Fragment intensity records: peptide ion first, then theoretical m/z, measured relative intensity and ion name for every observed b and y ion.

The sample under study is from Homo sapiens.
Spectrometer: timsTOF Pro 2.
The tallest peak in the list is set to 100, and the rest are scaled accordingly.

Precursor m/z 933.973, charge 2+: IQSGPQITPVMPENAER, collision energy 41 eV
[386.20,58%] b4
[483.26,50%] b5
[489.24,59%] y4
[611.31,32%] b6
[715.34,100%] y6
[724.40,79%] b7
[825.45,41%] b8
[846.38,24%] y7
[922.50,13%] b9
[945.45,34%] y8
[1021.57,29%] b10
[1042.50,35%] y9
[1143.55,45%] y10
[1152.61,45%] b11
[1256.63,28%] y11
[1563.78,18%] b15

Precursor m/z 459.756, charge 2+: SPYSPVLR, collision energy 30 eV
[288.20,12%] y2
[348.16,42%] b3
[387.27,33%] y3
[484.32,87%] y4
[532.24,37%] b5
[571.36,59%] y5
[734.42,100%] y6
[831.47,18%] y7

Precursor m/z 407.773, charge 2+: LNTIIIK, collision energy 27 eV
[260.20,79%] y2
[329.18,52%] b3
[373.28,61%] y3
[442.27,38%] b4
[486.36,34%] y4
[555.35,48%] b5
[587.41,83%] y5
[668.43,35%] b6
[701.46,100%] y6

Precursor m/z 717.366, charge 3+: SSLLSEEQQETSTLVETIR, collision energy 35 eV
[288.16,50%] b3
[389.25,41%] y3
[401.24,51%] b4
[488.27,35%] b5
[518.29,100%] y4
[617.31,35%] b6
[617.36,97%] y5
[702.87,34%] y12++
[730.45,36%] y6
[746.36,34%] b7
[831.49,38%] y7
[874.42,31%] b8
[875.43,39%] y15++
[918.53,30%] y8
[1019.57,24%] y9
[1148.62,24%] y10
[1276.67,8%] y11

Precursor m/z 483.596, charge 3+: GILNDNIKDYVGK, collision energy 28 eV
[303.20,93%] y3
[466.27,83%] y4
[468.76,63%] y8++
[526.27,100%] y9++
[581.29,41%] y5
[583.30,48%] y10++
[623.33,60%] b11++
[639.84,99%] y11++
[709.39,67%] y6
[822.47,29%] y7
[1051.54,21%] y9
[1165.58,33%] y10